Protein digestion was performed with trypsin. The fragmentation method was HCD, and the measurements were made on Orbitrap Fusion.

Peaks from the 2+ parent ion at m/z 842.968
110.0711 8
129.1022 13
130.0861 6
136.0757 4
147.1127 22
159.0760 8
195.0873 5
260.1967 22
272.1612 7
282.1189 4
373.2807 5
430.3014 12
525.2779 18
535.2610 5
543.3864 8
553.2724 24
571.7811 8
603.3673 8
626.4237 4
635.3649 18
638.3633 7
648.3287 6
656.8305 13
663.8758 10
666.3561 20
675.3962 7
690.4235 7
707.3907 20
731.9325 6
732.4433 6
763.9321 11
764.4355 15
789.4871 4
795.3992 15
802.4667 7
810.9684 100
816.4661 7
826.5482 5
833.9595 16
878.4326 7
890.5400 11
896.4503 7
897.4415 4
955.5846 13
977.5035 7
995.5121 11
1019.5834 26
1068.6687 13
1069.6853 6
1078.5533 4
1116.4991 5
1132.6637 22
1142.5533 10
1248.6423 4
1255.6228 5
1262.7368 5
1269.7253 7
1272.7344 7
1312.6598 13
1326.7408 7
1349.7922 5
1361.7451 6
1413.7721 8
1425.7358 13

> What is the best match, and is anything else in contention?
SALSGHLETVM[Oxidation]LGLLK
Chance of being right: 0.99

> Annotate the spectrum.
mz,ion
810.9684,parent-CH4SO²⁺
1019.5834,y(9)
553.2724,b(6)
1132.6637,y(10)
260.1967,y(2)
147.1127,y(1)
666.3561,b(7)
707.3907,y(13)²⁺
525.2779,a(6)
635.3649,y(11)²⁺
833.9595,parent-H2O²⁺
795.3992,b(8)
764.4355,y(14)²⁺ isotope
1425.7358,b(14)
656.8305,b(13)²⁺
955.5846,y(9)-CH4SO
1068.6687,y(10)-CH4SO
129.1022,y(1)-H2O
1312.6598,b(13)
430.3014,y(4)
763.9321,y(14)²⁺
995.5121,b(10)
890.5400,y(8)
663.8758,y(12)²⁺
1142.5533,b(11)
543.3864,y(5)
1413.7721,y(13)
159.0760,b(2)
571.7811,b(11)²⁺
110.0711,imm(H)
603.3673,y(11)-CH4SO²⁺
272.1612,b(3)
896.4503,b(9)
638.3633,a(7)
977.5035,b(10)-H2O
675.3962,y(13)-CH4SO²⁺
878.4326,b(9)-H2O
690.4235,y(6)
1326.7408,y(12)
1269.7253,y(11)
130.0861,y(1)-NH3
731.9325,y(14)-CH4SO²⁺
1361.7451,b(14)-CH4SO
1255.6228,b(12)
535.2610,b(6)-H2O
373.2807,y(3)
195.0873,internal GH
1078.5533,b(11)-CH4SO
626.4237,y(6)-CH4SO
789.4871,y(7)
282.1189,internal SGH

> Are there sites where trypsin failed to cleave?
None were missed.

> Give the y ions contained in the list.
y1, y2, y3, y4, y5, y6, y7, y8, y9, y10, y11, y12, y13 and y14.